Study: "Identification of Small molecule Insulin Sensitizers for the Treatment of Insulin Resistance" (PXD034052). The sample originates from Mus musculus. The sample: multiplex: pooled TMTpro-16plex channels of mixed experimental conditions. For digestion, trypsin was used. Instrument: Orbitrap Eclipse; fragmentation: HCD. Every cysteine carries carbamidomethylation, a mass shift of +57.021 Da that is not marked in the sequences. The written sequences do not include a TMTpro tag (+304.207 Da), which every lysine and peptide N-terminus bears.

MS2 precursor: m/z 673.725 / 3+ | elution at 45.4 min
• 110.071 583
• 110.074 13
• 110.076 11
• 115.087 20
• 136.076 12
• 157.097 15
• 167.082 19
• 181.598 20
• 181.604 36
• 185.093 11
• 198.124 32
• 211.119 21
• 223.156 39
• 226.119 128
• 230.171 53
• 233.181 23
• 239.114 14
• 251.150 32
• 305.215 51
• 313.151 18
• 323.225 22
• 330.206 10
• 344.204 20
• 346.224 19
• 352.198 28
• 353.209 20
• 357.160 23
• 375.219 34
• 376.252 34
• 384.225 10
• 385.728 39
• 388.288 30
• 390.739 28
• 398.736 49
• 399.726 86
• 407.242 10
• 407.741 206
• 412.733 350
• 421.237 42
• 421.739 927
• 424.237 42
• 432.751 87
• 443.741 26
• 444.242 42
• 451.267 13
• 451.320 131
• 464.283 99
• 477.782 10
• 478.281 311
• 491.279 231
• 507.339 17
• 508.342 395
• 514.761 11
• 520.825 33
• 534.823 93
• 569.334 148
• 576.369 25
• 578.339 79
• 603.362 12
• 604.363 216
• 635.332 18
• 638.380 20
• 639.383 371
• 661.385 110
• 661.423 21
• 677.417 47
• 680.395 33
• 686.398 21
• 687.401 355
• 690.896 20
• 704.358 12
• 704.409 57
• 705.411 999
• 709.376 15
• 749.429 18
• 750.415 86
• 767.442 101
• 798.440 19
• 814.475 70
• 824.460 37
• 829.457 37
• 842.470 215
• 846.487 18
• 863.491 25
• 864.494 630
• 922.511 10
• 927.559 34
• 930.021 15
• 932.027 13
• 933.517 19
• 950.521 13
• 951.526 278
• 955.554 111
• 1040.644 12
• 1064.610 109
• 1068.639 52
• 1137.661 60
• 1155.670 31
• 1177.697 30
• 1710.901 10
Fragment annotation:
* 451.320 = y1
* 508.342 = y2
* 639.383 = y3
* 767.442 = y4
* 384.225 = y4²⁺
* 864.494 = y5
* 432.751 = y5²⁺
* 951.526 = y6
* 1064.610 = y7
* 1177.697 = y8
* 376.252 = b1
* 491.279 = b2
* 604.363 = b3
* 705.411 = b4
* 842.470 = b5
* 421.739 = b5²⁺
* 955.554 = b6
* 478.281 = b6²⁺
* 1068.639 = b7
* 534.823 = b7²⁺
* 1155.670 = b8
* 578.339 = b8²⁺
* 690.896 = b10²⁺
* 749.429 = y4-H2O
* 750.415 = y4-NH3
* 424.237 = y5-NH3²⁺
* 933.517 = y6-H2O
* 687.401 = b4-H2O
* 824.460 = b5-H2O
* 412.733 = b5-H2O²⁺
* 1137.661 = b8-H2O
* 569.334 = b8-H2O²⁺
* 576.369 = a3
* 677.417 = a4
* 814.475 = a5
* 927.559 = a6
* 1040.644 = a7
* 157.097 = internal SP-CO
* 167.082 = internal SP-H2O
* 185.093 = internal SP
* 198.124 = internal PQ-CO
* 211.119 = internal TH-CO
* 223.156 = internal HL-CO
* 226.119 = internal PQ
* 239.114 = internal TH
* 251.150 = internal HL
* 313.151 = internal SPQ
* 352.198 = internal LTH
* 357.160 = internal PQM
* 451.267 = internal HLLS
* 110.071 = imm(H)
* 305.215 = cleaved tag
Ranked matches:
1. ADLTHLLSPQMGK | confident
PTMs: only the fixed ones
Theoretical neutral mass: 2018.1480 Da
Backbone bonds with an ion: 12 of 12
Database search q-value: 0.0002
Precursor neutral mass: 2018.153 Da
Order not fixed by the main ion series: none